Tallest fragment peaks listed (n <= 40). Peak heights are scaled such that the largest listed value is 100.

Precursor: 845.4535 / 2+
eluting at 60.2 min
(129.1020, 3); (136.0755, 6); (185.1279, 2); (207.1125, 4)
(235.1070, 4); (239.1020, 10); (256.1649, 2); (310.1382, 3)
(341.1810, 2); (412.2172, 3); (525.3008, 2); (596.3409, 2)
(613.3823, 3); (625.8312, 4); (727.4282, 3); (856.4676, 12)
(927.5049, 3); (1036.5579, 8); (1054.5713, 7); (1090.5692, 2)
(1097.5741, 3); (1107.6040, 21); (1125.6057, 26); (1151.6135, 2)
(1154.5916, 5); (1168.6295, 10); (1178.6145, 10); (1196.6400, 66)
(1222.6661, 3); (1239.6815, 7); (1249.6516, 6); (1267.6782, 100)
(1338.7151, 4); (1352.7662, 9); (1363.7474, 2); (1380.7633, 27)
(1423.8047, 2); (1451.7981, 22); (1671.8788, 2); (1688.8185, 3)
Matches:
#1 VMRIINEPTAAAIAYG | 99%
Chemical formula: C75H124N20O22S; Calculated monoisotopic mass: 1688.8920 Da; Explained intensity: 86%; Protein match: Endoplasmic reticulum chaperone BiP (HSPA5, P11021); Precursor neutral mass: 1688.892 Da; Order not shown by the fragments: V1-I5, P8-T9, Y15-G16
Fragment matches:
y2	239.1020
y3	310.1382
b5	613.3823
b6	727.4282
b7	856.4676
b9	1054.5713
b10	1125.6057
b11	1196.6400
b12	1267.6782
b13	1380.7633
b14	1451.7981
b9-H2O	1036.5579
b10-H2O	1107.6040
b12-NH3 2+	625.8312
b13-NH3	1363.7474
a12	1239.6815
a13	1352.7662
a14	1423.8047
int(AI)	185.1279
int(AY-CO)	207.1125
int(AY)	235.1070
int(AAI)	256.1649
int(PTAA)	341.1810
int(PTAAA)	412.2172
int(PTAAAI)	525.3008
imm. Y	136.0755

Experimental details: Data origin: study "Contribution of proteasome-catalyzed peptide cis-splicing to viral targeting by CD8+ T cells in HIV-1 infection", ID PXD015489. This one is from Homo sapiens. No protease digestion was performed before the peptides were measured. Analysis was carried out on Orbitrap Fusion Lumos.